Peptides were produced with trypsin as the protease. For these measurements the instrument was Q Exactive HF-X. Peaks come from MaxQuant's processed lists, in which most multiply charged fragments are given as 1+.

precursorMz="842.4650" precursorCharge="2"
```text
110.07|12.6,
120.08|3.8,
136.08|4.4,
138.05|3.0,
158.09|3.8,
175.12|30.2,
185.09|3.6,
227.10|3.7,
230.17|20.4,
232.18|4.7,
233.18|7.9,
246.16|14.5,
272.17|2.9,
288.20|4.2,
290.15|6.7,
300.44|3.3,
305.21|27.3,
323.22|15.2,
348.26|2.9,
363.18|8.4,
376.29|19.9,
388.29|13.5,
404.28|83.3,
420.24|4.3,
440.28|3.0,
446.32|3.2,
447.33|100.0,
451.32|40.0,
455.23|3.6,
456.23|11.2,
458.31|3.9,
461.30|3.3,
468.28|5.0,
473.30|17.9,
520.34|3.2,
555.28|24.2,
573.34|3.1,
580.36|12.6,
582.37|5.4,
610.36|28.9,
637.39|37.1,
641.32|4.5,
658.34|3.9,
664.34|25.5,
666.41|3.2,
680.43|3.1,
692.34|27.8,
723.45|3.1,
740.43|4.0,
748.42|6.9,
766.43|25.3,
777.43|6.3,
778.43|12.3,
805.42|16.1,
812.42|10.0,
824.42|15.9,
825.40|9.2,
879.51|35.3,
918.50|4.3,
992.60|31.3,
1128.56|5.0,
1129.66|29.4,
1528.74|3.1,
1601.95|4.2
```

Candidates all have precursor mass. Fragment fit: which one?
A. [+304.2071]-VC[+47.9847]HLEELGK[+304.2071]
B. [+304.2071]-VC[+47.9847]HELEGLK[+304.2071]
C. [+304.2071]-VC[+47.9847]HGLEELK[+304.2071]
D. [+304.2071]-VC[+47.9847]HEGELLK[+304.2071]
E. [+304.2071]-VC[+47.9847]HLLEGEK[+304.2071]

Answer: E

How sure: probable
Interpreted peaks: 110.07 (immonium H) | 305.21 (cleaved tag) | 376.29 (a1+) | 404.28 (b1+) | 451.32 (y1+) | 555.28 (b2+) | 580.36 (y2+) | 637.39 (y3+) | 664.34 (a3+) | 692.34 (b3+) | 748.42 (y4-H2O+) | 766.43 (y4+) | 777.43 (a4+) | 805.42 (b4+) | 879.51 (y5+) | 918.50 (b5+) | 992.60 (y6+) | 1129.66 (y7+)